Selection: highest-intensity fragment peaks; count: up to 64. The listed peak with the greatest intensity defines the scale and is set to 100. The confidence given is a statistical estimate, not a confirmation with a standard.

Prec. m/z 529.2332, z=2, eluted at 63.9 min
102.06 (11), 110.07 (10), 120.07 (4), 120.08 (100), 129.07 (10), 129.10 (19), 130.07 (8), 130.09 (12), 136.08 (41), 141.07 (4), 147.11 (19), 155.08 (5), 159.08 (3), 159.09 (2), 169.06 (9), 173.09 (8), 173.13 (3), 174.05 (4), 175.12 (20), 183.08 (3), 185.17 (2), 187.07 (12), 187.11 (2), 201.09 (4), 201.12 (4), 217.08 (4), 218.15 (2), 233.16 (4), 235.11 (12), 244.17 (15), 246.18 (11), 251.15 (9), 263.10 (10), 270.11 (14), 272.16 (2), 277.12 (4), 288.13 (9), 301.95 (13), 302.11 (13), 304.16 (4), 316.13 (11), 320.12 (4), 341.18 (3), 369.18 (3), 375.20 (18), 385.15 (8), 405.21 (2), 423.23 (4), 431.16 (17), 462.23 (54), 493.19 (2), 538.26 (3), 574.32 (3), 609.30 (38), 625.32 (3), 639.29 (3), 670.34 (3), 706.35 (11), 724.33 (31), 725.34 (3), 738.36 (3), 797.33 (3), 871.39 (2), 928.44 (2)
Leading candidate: EGFDFSAER
P(correct): 99%
Elemental formula: C46H64N12O17 | Precursor error: +0.6 ppm | Share of listed intensity explained: 54% | Cleavages seen: 7 of 8
Marked peaks: Imm-F = 120.08; y4 = 462.23; y5 = 609.30; y6 = 724.33; y1 = 175.12; y3 = 375.20; b4-H2O = 431.16; int(FS) = 235.11; b2 = 187.07; a1 = 102.06; b3-H2O = 316.13; int(FD) = 263.10; b2-H2O = 169.06; int(AE-CO) = 173.09; int(AE) = 201.09; y2 = 304.16; int(GFD) = 320.12; int(AE-H2O) = 183.08; a2 = 159.08; y7 = 871.39

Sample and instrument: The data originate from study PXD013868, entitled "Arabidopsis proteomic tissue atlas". The material is from Arabidopsis thaliana. Sample details: strain: Columbia-0; genotype: wild type. Protein cleavage by trypsin. Spectra were recorded on Q Exactive HF using HCD fragmentation.